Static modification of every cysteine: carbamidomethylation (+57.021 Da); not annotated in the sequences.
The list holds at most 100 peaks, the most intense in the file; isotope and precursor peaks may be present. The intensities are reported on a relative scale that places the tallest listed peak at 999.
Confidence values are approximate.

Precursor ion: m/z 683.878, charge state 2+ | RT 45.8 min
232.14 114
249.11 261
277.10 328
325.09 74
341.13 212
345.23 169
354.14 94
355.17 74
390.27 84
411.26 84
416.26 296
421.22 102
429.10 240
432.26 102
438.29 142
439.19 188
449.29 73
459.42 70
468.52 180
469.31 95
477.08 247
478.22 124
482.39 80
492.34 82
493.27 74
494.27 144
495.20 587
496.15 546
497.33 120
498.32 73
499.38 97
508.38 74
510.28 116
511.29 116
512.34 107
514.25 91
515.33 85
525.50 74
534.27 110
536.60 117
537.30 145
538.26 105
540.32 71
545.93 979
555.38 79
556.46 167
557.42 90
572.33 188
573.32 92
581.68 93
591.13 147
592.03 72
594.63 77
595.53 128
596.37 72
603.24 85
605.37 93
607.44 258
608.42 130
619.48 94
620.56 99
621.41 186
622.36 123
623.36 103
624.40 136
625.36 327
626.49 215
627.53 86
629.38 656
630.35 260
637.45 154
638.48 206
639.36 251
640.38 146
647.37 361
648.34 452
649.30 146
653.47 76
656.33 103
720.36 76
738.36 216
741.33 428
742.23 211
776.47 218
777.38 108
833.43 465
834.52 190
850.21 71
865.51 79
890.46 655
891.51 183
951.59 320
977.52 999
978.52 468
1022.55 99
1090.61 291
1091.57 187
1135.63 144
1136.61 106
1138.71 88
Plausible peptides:
* LYISGGFGGVALGR, probability 99%
Formula: C63H99N17O17
Organism: Homo sapiens
Order not shown by the fragments: L1-Y2, G13-R14
Annotated peaks: 977.52: y11; 545.93: y12(2+); 629.38: y7; 890.46: y10; 978.52: y11+i; 833.43: y9; 277.10: b2; 951.59: b10; 416.26: y4; 1090.61: y12; 249.11: a2; 630.35: y7+i; 776.47: y8; 738.36: b7; 834.52: y9+i; 572.33: y6; 1091.57: y12+i; 891.51: y10+i; 345.23: y3; 1135.63: b12; 232.14: y2; 534.27: b5; 1136.61: b12+i; 1022.55: b11; 515.33: y5; 390.27: b3; 555.38: y6-NH3; 720.36: b7-H2O; 449.29: a4

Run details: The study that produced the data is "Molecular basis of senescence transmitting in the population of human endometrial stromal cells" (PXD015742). Species of origin: Homo sapiens. The study asks whether senescent human endometrial stromal cells transmit senescence to young cells through secreted factors. Conditioned media from young control cells and from H2O2-induced senescent cells were compared by shotgun secretome proteomics. Sample details: strain: endometrial stromal cells from menstrual blood; material: conditioned medium (secretome); treatment: sublethal H2O2 oxidative stress (senescent); time: 7 days after oxidative stress; medium: serum-free DMEM/F12, 16 h conditioning. Proteolysis was carried out with trypsin. The instrument in this experiment was LTQ Orbitrap Velos. Fragment tolerance: 0.5 m/z.